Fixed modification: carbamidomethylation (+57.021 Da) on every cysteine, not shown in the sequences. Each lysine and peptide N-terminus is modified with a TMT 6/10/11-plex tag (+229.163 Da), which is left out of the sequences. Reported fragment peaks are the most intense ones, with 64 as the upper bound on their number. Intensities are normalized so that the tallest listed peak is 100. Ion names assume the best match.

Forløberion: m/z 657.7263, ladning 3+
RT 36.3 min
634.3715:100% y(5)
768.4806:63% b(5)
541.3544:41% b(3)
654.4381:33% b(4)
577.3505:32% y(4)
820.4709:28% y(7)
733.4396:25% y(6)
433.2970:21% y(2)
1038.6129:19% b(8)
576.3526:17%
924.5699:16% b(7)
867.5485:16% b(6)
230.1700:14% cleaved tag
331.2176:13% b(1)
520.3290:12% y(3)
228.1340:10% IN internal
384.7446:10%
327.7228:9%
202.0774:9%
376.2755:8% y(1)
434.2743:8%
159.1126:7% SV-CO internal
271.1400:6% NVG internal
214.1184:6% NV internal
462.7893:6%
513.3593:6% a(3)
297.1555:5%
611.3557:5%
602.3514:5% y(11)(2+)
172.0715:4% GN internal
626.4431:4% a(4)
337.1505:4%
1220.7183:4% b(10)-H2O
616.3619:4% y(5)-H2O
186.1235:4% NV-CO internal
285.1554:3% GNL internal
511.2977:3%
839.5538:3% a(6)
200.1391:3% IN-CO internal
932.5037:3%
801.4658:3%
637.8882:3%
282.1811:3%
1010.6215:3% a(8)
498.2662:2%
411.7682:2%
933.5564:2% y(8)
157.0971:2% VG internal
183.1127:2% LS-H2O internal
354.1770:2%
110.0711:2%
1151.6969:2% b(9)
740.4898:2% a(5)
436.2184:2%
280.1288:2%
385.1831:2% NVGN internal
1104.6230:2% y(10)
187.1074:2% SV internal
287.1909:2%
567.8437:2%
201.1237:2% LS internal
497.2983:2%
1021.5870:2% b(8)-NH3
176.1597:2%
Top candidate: TPIINVGNLSVGGSGK
Reliability: very high, 99%
PTMs: only the fixed ones | Formula: C81[13C]8H153N21[15N]2O26 | Monoisotopic mass: 1970.1566 Da | Precursor error: +0.2 ppm | Cleavages seen: 14 of 15 | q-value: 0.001 | From protein: Tetraacyldisaccharide 4'-kinase (lpxK, A0A1Z3W4U7) | Position in protein: 36-51 | Neutral mass: 1970.157 Da

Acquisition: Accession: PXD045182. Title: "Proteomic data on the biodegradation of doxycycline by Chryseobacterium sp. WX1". The sample comes from Chryseobacterium sp. P567. Experimental condition: strain: WX1; material: cells; time: 24 h; medium: doxycycline degradation medium. Proteolysis was carried out with trypsin. Note that the data were acquired on Orbitrap Exploris 480 with HCD fragmentation.